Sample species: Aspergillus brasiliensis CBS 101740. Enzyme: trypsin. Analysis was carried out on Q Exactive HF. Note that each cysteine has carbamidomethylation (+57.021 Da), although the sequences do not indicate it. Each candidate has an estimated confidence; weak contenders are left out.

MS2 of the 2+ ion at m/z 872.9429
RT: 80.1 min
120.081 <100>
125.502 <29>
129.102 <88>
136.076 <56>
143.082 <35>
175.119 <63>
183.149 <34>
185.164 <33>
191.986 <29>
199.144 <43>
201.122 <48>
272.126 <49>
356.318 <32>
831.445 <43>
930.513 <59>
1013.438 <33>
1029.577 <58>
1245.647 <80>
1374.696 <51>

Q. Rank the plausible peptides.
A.
#1 AAEVESEVVNQLMGLR (confidence 90%)

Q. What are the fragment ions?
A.
143.082  b2
175.119  y1
199.144  int(VV)
272.126  b3
831.445  y7
930.513  y8
1029.577  y9
1245.647  y11
1374.696  y12

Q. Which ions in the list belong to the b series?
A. b2 and b3.

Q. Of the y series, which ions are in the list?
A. y1, y7, y8, y9, y11 and y12.

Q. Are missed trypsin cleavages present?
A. No missed cleavages.